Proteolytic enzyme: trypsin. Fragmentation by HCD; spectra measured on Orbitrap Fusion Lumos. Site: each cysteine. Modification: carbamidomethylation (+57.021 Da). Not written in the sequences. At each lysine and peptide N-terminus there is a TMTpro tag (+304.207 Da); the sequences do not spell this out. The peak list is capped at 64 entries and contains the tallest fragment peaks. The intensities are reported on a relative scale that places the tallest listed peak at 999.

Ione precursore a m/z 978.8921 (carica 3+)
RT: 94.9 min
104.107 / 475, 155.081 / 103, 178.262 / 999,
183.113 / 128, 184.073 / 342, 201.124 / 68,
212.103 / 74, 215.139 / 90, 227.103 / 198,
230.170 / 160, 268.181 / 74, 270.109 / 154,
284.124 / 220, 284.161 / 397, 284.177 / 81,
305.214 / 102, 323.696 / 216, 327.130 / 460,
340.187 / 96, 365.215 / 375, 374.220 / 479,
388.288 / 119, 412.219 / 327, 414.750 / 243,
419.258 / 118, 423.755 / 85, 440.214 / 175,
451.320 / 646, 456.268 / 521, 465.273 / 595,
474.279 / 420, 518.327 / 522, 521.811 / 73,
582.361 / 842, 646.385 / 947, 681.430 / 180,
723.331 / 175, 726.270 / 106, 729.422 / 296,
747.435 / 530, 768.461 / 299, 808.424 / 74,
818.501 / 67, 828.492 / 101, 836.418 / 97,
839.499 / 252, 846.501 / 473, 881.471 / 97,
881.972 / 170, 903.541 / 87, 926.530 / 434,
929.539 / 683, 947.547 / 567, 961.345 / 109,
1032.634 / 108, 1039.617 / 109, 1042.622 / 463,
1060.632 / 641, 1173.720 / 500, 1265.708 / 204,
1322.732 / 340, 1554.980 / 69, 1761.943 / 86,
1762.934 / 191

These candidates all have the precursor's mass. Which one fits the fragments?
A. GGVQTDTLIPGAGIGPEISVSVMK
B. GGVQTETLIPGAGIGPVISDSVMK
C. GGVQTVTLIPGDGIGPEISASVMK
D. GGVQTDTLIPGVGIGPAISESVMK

Answer: C

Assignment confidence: 0.99
Marked peaks:
- 155.081: internal PG
- 183.113: internal TV-18
- 201.124: internal TV
- 215.139: internal TL
- 227.103: internal PE
- 270.109: internal PGD
- 284.124: internal GPE
- 305.214: cleaved tag
- 327.130: internal PGDG
- 340.187: internal PEI
- 419.258: b2
- 440.214: internal PGDGI
- 451.320: y1
- 518.327: b3
- 582.361: y2
- 646.385: b4
- 681.430: y3
- 729.422: b5-18
- 747.435: b5
- 768.461: y4
- 818.501: a6
- 828.492: b6-18
- 839.499: y5
- 846.501: b6
- 881.471: y15(2+)
- 881.972: y15(2+) M+1
- 926.530: y6
- 929.539: b7-18
- 947.547: b7
- 1032.634: a8
- 1039.617: y7
- 1042.622: b8-18
- 1060.632: b8
- 1173.720: b9
- 1265.708: y9
- 1322.732: y10
- 1761.943: y15